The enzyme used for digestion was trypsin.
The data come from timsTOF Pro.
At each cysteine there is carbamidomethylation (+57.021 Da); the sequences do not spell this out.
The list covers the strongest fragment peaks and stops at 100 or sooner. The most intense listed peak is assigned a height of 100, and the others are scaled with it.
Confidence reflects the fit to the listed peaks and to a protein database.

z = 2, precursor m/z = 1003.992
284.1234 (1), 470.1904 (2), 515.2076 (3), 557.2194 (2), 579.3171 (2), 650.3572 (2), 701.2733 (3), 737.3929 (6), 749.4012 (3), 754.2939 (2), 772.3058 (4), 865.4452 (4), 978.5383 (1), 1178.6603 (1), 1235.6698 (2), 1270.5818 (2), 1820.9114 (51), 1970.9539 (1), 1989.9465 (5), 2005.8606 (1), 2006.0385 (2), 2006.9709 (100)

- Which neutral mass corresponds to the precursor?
  M = (m/z − 1.00728) × 2 = 2005.969 Da.

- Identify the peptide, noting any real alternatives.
  GEPGESGSAGSLLQSAFSVAR
Confidence: high, 99%

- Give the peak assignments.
  b3 284.1234 | b5 470.1904 | internal-PGESGS 515.2076 | b6 557.2194 | y5 579.3171 | y6 650.3572 | b8 701.2733 | y7 737.3929 | b9-H2O 754.2939 | b9 772.3058 | y8 865.4452 | y9 978.5383 | y11 1178.6603 | y12 1235.6698 | b14 1270.5818 | y19 1820.9114 | prec 2006.9709

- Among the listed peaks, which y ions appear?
  y5, y6, y7, y8, y9, y11, y12 and y19.